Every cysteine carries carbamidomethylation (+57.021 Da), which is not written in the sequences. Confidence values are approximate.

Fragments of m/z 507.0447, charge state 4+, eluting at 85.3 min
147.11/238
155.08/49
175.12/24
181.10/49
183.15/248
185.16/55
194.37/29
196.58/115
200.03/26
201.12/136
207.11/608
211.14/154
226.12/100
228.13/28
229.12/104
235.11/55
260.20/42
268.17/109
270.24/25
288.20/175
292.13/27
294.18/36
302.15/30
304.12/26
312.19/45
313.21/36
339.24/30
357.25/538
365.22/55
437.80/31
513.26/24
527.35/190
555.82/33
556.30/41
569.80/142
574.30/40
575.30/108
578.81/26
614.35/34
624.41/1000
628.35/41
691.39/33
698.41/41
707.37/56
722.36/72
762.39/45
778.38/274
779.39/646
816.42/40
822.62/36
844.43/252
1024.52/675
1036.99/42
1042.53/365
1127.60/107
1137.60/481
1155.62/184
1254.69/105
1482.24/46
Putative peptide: DLIHIDHPTLVFPGLPIK - very strong
Modifications: none
Elemental formula: C97H153N23O24
Calculated monoisotopic mass: 2024.1459 Da
Share of listed intensity explained: 61%
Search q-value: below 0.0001
Order not fixed by the main ion series: D1-L2, I3-D6, P8-T9, G14-L15
Marked peaks:
147.11/238 = y1
155.08/49 = internal-PG
175.12/24 = ?
181.10/49 = ?
183.15/248 = internal-LP-28
185.16/55 = ?
194.37/29 = ?
196.58/115 = ?
200.03/26 = ?
201.12/136 = a2
207.11/608 = ?
211.14/154 = internal-LP
226.12/100 = ?
228.13/28 = ?
229.12/104 = b2
235.11/55 = ?
260.20/42 = y2
268.17/109 = internal-PGL
270.24/25 = ?
288.20/175 = ?
292.13/27 = ?
294.18/36 = internal-PTL-18
302.15/30 = ?
304.12/26 = ?
312.19/45 = internal-PTL
313.21/36 = ?
339.24/30 = y3-18
357.25/538 = y3
365.22/55 = internal-PGLP
437.80/31 = ?
513.26/24 = ?
527.35/190 = y5
555.82/33 = ?
556.30/41 = ?
569.80/142 = ?
574.30/40 = ?
575.30/108 = ?
578.81/26 = ?
614.35/34 = ?
624.41/1000 = y6
628.35/41 = ?
691.39/33 = ?
698.41/41 = ?
707.37/56 = b6
722.36/72 = ?
762.39/45 = ?
778.38/274 = ?
779.39/646 = ?
816.42/40 = ?
822.62/36 = ?
844.43/252 = b7
1024.52/675 = b9-18
1036.99/42 = ?
1042.53/365 = b9
1127.60/107 = ?
1137.60/481 = b10-18
1155.62/184 = b10
1254.69/105 = b11
1482.24/46 = ?

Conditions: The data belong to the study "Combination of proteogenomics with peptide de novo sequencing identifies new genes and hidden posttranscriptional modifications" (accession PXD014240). The sample comes from Sordaria macrospora. Conditions of this sample: strain: R19027 (wild type); genotype: wild type; genome: PRJNA391581; material: mycelium; time: 7 days; medium: BMM liquid medium; method: trypsin digestion, pH 8. Protein cleavage by trypsin.